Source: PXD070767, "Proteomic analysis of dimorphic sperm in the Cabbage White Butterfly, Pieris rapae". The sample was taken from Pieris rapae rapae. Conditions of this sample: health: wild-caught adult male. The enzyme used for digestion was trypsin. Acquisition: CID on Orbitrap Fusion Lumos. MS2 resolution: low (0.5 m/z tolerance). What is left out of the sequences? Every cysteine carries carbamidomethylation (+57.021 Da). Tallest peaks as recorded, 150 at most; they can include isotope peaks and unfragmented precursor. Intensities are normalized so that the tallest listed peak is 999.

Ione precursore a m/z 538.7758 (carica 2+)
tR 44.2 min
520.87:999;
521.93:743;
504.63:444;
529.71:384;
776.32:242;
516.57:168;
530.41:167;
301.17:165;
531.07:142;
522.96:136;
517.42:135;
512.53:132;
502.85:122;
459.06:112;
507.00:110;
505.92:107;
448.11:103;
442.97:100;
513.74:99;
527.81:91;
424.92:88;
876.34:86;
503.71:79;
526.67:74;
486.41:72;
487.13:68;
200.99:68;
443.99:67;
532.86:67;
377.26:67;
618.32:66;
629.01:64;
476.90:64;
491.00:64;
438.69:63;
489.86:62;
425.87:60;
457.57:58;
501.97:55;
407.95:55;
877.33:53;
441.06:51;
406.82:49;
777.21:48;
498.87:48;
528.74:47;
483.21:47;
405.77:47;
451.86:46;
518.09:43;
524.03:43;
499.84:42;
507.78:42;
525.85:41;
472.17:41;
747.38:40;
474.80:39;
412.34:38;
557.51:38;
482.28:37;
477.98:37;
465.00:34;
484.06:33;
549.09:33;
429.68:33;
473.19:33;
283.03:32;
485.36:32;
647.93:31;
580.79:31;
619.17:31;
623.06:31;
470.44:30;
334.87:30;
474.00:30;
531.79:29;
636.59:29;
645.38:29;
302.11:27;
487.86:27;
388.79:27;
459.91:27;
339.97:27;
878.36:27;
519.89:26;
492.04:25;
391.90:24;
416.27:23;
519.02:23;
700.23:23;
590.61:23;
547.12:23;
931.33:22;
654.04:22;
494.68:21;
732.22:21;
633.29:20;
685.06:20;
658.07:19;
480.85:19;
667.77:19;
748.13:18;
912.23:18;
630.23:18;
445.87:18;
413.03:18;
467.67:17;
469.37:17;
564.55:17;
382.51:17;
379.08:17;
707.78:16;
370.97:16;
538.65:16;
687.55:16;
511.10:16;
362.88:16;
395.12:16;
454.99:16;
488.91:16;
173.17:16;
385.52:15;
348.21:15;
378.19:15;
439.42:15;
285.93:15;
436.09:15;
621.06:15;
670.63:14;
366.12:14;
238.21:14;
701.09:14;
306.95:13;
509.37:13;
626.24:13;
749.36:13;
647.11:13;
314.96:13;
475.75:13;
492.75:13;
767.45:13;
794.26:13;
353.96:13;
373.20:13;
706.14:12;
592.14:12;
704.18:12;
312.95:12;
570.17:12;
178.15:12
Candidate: SLEEGIATEK (prob. 0.95)
Modified residues: none
Chemical formula: C45H77N11O19
Mass error: -2.5 ppm
Matched intensity: 13%
Backbone bonds with an ion: 5 of 9
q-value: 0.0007
Precursor neutral mass: 1075.537 Da
Identified fragments: b2 (200.99) | y3 (377.26) | y3 isotope (378.19) | b4-18 (441.06) | y4 (448.11) | b4 (459.06) | b4 isotope (459.91) | parent-18(2+) (529.71) | y6 (618.32) | y6 isotope (619.17) | b7 (700.23) | b7 isotope (701.09) | y7 (747.38) | y8 (876.34) | y8 isotope (877.33)